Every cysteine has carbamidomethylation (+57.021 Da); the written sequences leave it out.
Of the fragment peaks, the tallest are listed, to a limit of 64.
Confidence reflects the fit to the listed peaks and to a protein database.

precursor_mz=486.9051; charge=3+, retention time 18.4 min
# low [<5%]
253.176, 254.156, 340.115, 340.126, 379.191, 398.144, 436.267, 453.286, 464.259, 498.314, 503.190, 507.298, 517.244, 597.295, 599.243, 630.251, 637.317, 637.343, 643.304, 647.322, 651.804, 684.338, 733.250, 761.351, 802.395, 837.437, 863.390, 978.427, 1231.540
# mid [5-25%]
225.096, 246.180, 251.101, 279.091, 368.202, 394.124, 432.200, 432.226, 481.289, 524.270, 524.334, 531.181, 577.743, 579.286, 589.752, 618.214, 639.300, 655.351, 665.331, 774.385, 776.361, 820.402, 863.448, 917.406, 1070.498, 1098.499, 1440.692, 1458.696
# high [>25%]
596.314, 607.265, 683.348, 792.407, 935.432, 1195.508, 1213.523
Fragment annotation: 246.180 -> y2, 524.270 -> y4, 639.300 -> y5, 776.361 -> y6, 863.390 -> y7, 432.200 -> y7++, 978.427 -> y8, 651.804 -> y11++, 254.156 -> b2, 368.202 -> b3, 481.289 -> b4, 596.314 -> b5, 683.348 -> b6, 820.402 -> b7, 935.432 -> b8, 1098.499 -> b9, 1213.523 -> b10, 607.265 -> b10++, 464.259 -> b4-NH3, 579.286 -> b5-NH3, 665.331 -> b6-H2O, 802.395 -> b7-H2O, 917.406 -> b8-H2O, 1195.508 -> b10-H2O, 655.351 -> a6, 792.407 -> a7, 1070.498 -> a9, 1458.696 -> precursor, 340.126 -> int. DSH, 394.124 -> int. DYD, 503.190 -> int. SHDY, 531.181 -> int. HDYD
Potential peptides:
* RPNIDSHDYDVK - near certain, 99%
Mods: none
Precursor mass error: +2.4 ppm
Matched intensity: 81%
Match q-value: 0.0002
From protein: Translation initiation factor IF-3 (infC, B8H312)
Protein's organism: Caulobacter vibrioides
Precursor neutral mass: 1457.693 Da
Peptide ends: one end was not made by the enzyme
Order taken from the database: V11-K12

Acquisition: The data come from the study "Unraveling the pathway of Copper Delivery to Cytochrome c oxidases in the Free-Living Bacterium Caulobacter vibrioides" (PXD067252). Sample source (organism): Caulobacter vibrioides NA1000. Sample details: strain: NA1000; material: whole cells. The digest was prepared with trypsin. Instrument | timsTOF Pro.